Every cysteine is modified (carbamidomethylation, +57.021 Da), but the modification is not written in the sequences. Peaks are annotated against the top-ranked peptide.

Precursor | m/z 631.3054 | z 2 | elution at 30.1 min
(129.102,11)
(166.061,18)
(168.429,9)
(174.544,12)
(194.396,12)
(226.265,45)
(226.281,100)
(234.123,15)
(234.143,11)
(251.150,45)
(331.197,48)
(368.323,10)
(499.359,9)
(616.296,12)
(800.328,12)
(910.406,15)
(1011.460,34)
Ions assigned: {"234.14": "y2 +SK", "331.20": "y3 +P", "910.41": "y8", "1011.46": "y9 +T", "251.15": "b2 +IH", "129.10": "y1-H2O"}
Suggested sequence: IHTFTESDPSK
Conf.: 0.90
Mods: none; Calculated mass: 1260.5986 Da; Error: -1.9 ppm; Share of listed intensity explained: 39%; Bonds covered: 4 of 10; Order not fixed by the main ion series: I1-H2, F4-D8, S10-K11

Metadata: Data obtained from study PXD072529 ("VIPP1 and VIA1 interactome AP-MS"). Species listed for the study: Synechocystis sp. PCC 6803 and Chlamydomonas reinhardtii. Digitonin lysis, anti-VIPP1 (Protein A Dynabeads) or anti-FLAG M2 immunoprecipitation, SDS-PAGE, in-gel reduction, alkylation and trypsin digestion; nano-LC C18 with Orbitrap Exploris 480 FAIMS DDA or Orbitrap Astral DIA. The sample was digested using trypsin. Fragment ions were generated by HCD.